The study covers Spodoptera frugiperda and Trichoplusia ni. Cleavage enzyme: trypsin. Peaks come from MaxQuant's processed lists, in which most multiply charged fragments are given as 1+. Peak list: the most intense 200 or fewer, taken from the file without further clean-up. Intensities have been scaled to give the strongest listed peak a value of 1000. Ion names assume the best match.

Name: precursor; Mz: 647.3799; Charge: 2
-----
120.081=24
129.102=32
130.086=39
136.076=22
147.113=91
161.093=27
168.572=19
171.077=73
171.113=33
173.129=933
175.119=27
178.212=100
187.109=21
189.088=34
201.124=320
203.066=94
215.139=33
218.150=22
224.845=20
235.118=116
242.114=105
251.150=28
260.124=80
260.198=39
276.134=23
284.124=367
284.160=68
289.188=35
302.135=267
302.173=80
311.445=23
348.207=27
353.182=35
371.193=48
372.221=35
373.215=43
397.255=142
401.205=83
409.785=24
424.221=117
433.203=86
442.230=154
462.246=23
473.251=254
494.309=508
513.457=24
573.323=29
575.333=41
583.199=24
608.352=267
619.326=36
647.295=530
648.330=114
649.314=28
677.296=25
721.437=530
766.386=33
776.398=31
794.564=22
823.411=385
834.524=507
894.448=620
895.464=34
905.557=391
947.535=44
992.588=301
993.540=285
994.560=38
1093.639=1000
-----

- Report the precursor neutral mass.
  1292.745 Da, found by subtracting 1.00728 from the m/z and multiplying the difference by 2.

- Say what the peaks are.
  147.113 = y1, 260.198 = y2, 397.255 = y3, 494.309 = y4, 608.352 = y5, 721.437 = y6, 834.524 = y7, 905.557 = y8, 992.588 = y9, 1093.639 = y10, 201.124 = b2, 302.173 = b3, 573.323 = b6, 129.102 = y1-H2O, 130.086 = y1-NH3, 284.160 = b3-H2O, 371.193 = b4-H2O, 442.230 = b5-H2O, 173.129 = a2, 161.093 = internal TS-CO, 171.077 = internal TS-H2O, 189.088 = internal TS, 215.139 = internal IT, 235.118 = internal PH, 242.114 = internal TSA-H2O, 251.150 = internal HL, 260.124 = internal TSA, 462.246 = internal LNPH

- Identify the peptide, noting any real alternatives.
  {"SITSALLNPHLK": "almost certain, 99%"}

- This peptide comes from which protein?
  Ras GTPase-activating-like protein IQGAP1 (LOC113496366, A0A7E5VSN3, Trichoplusia ni), residues 230 to 241.

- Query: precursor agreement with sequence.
  m/z (calc) = 647.3799; error = 0.0 ppm.

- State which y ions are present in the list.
  y1, y2, y3, y4, y5, y6, y7, y8, y9 and y10.

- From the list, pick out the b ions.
  b2, b3 and b6.